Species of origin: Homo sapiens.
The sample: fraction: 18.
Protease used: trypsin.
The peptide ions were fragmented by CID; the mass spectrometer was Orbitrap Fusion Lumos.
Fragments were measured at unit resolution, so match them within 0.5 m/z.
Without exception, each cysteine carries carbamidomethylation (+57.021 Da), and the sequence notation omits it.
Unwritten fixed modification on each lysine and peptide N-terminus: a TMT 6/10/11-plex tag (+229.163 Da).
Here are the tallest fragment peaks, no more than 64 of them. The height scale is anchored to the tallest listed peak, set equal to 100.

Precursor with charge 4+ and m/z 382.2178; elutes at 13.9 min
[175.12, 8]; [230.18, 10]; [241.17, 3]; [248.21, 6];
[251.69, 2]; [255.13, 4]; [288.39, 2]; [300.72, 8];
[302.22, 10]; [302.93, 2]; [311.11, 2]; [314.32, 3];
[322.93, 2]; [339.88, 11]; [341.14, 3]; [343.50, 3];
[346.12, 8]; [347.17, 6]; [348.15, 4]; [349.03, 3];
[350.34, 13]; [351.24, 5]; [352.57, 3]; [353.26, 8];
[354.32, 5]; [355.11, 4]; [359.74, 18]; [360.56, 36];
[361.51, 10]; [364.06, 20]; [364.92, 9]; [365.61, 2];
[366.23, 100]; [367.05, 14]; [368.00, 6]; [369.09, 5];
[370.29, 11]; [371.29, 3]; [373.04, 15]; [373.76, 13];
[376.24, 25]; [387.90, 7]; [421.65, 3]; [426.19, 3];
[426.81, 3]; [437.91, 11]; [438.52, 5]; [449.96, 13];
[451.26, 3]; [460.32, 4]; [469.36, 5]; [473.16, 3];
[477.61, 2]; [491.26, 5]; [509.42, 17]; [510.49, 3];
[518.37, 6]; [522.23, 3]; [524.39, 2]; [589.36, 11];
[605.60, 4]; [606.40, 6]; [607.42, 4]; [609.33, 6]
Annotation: 175.12 (y(1)); 606.40 (b(4)); 509.42 (y(7)++ or b(3))
Best hit: HAAPGKDTDR [95%]
Explained intensity: 6%
Bond coverage: 2 of 9
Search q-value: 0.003
Source protein: Triple functional domain protein (TRIO, O75962)
Precursor neutral mass: 1524.842 Da
Residues the ladder does not order: H1-P4, G5-D9